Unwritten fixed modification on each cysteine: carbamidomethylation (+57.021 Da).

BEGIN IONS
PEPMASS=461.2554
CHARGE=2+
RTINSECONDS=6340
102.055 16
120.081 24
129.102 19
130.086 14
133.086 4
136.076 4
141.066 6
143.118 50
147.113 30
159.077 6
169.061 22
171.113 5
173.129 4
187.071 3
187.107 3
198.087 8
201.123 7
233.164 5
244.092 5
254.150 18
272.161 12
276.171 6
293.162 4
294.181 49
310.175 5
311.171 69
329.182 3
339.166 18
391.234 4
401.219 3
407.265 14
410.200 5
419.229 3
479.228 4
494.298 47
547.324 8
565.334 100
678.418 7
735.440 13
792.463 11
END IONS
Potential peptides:
1. EGGIASLFK - 0.99
Calculated mass: 920.4967 Da
Mass error: -0.5 ppm
Bonds covered: 8 of 8
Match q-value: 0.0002
Source protein: Mitochondrial carnitine carrier (CRC1, Q12289)
Residues: 187-195
Taxon: Saccharomyces cerevisiae
Order not shown by the fragments: none
Fragment matches: {"102.06": "a1", "120.08": "immonium F", "129.10": "y1-H2O", "130.09": "y1-NH3", "143.12": "int(GI-CO)", "147.11": "y1", "159.08": "a2", "169.06": "b2-H2O", "171.11": "int(GI)", "173.13": "int(SL-CO)", "187.07": "b2", "201.12": "int(SL)", "244.09": "b3", "254.15": "int(IAS-H2O)", "272.16": "int(IAS)", "276.17": "y2-H2O", "294.18": "y2", "329.18": "int(GIAS)", "339.17": "b4-H2O", "407.27": "y3", "410.20": "b5-H2O", "419.23": "int(ASLF)", "494.30": "y4", "547.32": "y5-H2O", "565.33": "y5", "678.42": "y6", "735.44": "y7", "792.46": "y8"}

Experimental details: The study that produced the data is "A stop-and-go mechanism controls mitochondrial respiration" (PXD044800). Sample organism: Saccharomyces cerevisiae. Sample details: material: mitochondria. Proteins were digested with trypsin. The instrument in this experiment was Orbitrap Exploris 480.